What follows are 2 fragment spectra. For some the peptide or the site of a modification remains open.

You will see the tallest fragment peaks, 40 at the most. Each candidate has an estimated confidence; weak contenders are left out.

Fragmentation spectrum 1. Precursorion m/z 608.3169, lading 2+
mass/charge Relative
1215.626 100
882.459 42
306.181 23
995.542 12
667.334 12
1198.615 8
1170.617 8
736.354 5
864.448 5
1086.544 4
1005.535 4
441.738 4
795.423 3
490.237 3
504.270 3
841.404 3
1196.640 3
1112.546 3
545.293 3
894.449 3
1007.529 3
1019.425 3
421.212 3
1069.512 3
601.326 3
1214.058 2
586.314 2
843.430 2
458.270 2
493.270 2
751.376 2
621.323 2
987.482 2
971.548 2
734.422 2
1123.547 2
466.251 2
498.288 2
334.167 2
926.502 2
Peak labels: 306.181 is a2; 334.167 is y5(2+); 421.212 is b3; 441.738 is y7(2+); 504.270 is y4; 667.334 is y5; 795.423 is y6; 841.404 is b6; 864.448 is y7-H2O; 882.459 is y7; 995.542 is y8; 1069.512 is b8; 1215.626 is precursor
ID: [Carbamidomethyl]-YISKYELDK
Confidence in the match: leaning, 75%
Also possible: none found

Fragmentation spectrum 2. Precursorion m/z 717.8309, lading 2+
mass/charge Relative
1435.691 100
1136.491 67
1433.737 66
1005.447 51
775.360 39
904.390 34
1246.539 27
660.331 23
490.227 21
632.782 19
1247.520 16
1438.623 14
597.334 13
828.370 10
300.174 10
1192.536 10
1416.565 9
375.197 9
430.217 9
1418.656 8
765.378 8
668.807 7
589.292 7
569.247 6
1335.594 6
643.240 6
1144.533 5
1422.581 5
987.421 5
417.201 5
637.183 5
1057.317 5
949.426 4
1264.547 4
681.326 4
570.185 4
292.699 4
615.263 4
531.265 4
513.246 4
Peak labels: 375.197 is y3; 430.217 is b4; 490.227 is y4; 513.246 is b5-H2O; 531.265 is b5; 589.292 is y5; 632.782 is y11(2+); 660.331 is y6; 775.360 is y7; 828.370 is b8-H2O; 904.390 is y8; 987.421 is y9-H2O; 1005.447 is y9; 1136.491 is y10; 1246.539 is y11-H2O; 1247.520 is y11-NH3; 1264.547 is y11; 1335.594 is y12
ID: VAQMTEDAVDAER
Confidence in the match: confident, 99%
Also possible: none found
Protein match: Complement C3 (C3, P01024)
Termini: one end was not made by the enzyme

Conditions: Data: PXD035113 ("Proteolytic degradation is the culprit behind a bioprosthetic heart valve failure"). Biological source: Homo sapiens. The proteins were cleaved with trypsin. Spectra from maXis.